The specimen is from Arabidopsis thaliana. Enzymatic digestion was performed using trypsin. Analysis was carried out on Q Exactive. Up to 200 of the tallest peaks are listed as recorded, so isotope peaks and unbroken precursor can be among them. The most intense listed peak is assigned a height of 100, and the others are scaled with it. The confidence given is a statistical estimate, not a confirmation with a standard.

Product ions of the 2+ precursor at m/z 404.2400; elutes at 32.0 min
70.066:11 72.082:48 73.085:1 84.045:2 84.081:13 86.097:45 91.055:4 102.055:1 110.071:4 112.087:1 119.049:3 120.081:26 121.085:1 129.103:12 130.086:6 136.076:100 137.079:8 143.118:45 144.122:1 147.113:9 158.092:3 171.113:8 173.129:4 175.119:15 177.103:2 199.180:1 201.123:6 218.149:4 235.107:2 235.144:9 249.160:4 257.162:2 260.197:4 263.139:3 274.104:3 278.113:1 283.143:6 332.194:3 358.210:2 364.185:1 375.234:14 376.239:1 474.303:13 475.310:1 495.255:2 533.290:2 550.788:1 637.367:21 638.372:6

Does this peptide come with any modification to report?
None to report.

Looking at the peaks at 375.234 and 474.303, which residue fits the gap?
The residue matching the gap of 99.069 is valine (V), residue mass 99.068.

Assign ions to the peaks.
y1 175.119
y3 375.234
y4 474.303
y5 637.367
b2 171.113
y1-NH3 158.092
y2-NH3 257.162
y3-NH3 358.210
a2 143.118
VT-CO internal 173.129
VT internal 201.123
VY-CO internal 235.144
VY internal 263.139
YVT internal 364.185
imm V 72.082
imm R-NH3 112.087
imm Y 136.076
imm V 13C 73.085
imm Y 13C 137.079
a2 13C 144.122
y3 13C 376.239
y4 13C 475.310
y5 13C 638.372

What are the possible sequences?
AVYVTVR - 0.95

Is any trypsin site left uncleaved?
There are none.